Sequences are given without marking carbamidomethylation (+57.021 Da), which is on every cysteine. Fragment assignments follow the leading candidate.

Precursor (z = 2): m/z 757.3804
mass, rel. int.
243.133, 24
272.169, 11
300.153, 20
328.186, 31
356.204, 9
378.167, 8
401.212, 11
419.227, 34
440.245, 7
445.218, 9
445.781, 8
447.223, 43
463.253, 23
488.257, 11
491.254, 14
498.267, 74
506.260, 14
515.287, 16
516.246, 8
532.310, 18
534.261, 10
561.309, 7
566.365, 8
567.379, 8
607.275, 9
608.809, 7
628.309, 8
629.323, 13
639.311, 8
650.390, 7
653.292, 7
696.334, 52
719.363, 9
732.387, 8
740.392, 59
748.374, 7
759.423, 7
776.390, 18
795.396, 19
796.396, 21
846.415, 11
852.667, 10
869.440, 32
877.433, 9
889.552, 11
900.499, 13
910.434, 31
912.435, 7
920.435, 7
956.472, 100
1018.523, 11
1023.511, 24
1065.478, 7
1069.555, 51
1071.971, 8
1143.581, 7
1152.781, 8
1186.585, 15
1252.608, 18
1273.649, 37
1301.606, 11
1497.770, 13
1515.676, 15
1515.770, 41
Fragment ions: 639.311 y5, 696.334 y6, 795.396 y7, 910.434 y8, 1023.511 y9, 1186.585 y10, 1301.606 y11, 328.186 b3, 491.254 b4, 719.363 b6, 748.374 precursor-H2O++
Ranked matches:
  LVDYLDVGFDTTR (prob. 99%)
Chemical formula: C68H104N16O23
Calculated mass: 1512.7460 Da
Intensity explained: 19%
Bonds covered: 7 of 12
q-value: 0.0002
Protein's organism: Homo sapiens
Precursor neutral mass: 1512.746 Da
Order not fixed by the main ion series: L1-V2, F9-R13

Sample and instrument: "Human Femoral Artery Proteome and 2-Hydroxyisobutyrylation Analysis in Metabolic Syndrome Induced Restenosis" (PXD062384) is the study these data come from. Species of origin: Homo sapiens. Protease used: trypsin. The spectra were recorded on timsTOF Pro. The peak lists were processed by MaxQuant, which moves fragments of known charge to their 1+ m/z.